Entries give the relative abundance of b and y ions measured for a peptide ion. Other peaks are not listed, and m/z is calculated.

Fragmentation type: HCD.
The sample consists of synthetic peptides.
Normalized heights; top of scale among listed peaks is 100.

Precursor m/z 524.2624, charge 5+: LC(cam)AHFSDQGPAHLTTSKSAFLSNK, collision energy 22
147.113 10 y1
241.613 7 b4++
274.122 43 b2
315.147 16 b5++
348.188 16 y3
358.663 18 b6++
383.708 14 y7++
416.176 22 b7++
441.196 43 b12+++
447.756 6 y8++
461.272 24 y4
478.596 19 y13+++
478.891 19 b13+++
480.206 22 b8++
482.218 37 b4
512.573 19 b14+++
534.626 35 y15+++
541.796 14 y10++
553.634 100 y16+++
592.320 63 y11++
596.320 26 y17+++
608.340 31 y5
617.965 11 b17+++
634.662 35 y18+++
648.862 35 y12++
661.291 19 b12++
663.673 47 y19+++
679.377 11 y6
716.318 11 b6
766.409 21 y7
862.396 11 b16++

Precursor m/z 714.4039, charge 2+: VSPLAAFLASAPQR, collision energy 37
175.119 18 y1
187.108 7 b2
284.160 5 b3
303.178 1 y2
397.245 5 b4
400.230 33 y3
468.282 7 b5
471.267 22 y4
539.319 5 b6
558.299 45 y5
621.354 1 y12++
629.337 90 y6
686.387 3 b7
742.421 78 y7
889.489 96 y8
960.526 98 y9
1031.563 100 y10
1144.647 23 y11
1241.700 19 y12
1328.732 3 y13

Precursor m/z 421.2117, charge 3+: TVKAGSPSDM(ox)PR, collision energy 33
175.119 26 y1
201.123 31 b2
272.172 50 y2
359.663 65 y6++
419.207 34 y3
531.256 19 y10++
534.234 77 y4
544.309 50 b6
580.790 12 y11++
621.266 100 y5
718.319 30 y6

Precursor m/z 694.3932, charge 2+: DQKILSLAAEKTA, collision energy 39
191.103 32 y2
244.093 100 b2
319.198 56 y3
343.198 35 b6++
372.188 31 b3
399.740 1 b7++
448.240 15 y4
485.272 76 b4
519.277 14 y5
572.850 1 y11++
590.314 9 y6
598.356 12 b5
685.388 9 b6
703.398 4 y7
790.430 10 y8
798.472 5 b7
869.509 4 b8
903.515 9 y9
940.546 2 b9
1016.599 5 y10
1069.589 1 b10
1144.694 2 y11

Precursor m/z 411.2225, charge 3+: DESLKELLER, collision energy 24
175.119 9 y1
209.126 5 y3++
245.077 22 b2
265.668 2 y4++
304.162 23 y2
332.109 3 b3
351.669 1 b6++
394.237 26 y6++
417.246 33 y3
445.193 1 b4
450.779 13 y7++
494.295 100 y8++
530.330 14 y4
558.817 6 y9++
573.288 1 b5
659.372 23 y5
702.330 10 b6
787.467 12 y6
815.415 5 b7